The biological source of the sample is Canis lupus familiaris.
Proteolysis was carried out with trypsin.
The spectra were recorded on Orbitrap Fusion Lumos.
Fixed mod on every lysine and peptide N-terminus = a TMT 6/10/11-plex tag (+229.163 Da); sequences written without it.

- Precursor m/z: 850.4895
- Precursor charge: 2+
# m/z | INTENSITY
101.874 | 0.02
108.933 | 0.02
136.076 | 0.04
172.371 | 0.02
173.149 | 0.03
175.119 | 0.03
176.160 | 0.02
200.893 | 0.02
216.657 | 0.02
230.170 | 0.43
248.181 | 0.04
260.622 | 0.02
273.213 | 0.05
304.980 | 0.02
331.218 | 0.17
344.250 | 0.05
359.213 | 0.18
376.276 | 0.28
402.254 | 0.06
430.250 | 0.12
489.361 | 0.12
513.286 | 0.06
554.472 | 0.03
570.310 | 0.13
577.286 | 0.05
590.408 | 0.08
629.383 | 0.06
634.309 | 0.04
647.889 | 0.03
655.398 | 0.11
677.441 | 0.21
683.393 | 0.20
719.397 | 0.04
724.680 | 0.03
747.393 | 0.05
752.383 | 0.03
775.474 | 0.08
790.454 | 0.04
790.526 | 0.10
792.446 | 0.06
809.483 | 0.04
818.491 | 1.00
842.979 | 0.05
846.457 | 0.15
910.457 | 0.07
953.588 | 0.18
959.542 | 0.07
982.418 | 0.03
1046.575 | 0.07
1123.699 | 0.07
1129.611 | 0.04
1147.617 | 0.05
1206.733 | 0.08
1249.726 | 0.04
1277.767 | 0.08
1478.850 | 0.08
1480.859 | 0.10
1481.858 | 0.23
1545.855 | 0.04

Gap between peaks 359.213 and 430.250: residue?
A gap of 71.037 fits alanine (A), residue mass 71.037.

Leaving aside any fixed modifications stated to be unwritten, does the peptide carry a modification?
Yes: oxidation on M3.

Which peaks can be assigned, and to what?
* 136.08 = imm. Y
* 230.17 = whole tag
* 331.22 = a1
* 359.21 = b1
* 376.28 = y1
* 402.25 = a2
* 430.25 = b2
* 489.36 = y2
* 513.29 = b3-CH4SO
* 570.31 = b4-CH4SO
* 577.29 = b3
* 590.41 = y3
* 634.31 = b4
* 677.44 = y4
* 683.39 = b5-CH4SO
* 719.40 = a5
* 747.39 = b5
* 790.53 = y5
* 818.49 = p-CH4SO++
* 846.46 = b6-CH4SO
* 910.46 = b6
* 953.59 = y6
* 959.54 = b7-CH4SO
* 1046.58 = b8-CH4SO
* 1123.70 = y8
* 1147.62 = b9-CH4SO
* 1206.73 = y9-CH4SO
* 1277.77 = y10-CH4SO

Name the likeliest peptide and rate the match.
EAM(+15.99)GIYISTLK
Certainty: 99%
Close rivals: none close

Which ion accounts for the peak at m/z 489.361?
The signal at m/z 489.361 corresponds to y2, namely the last 2 residues (LK), charge 1+.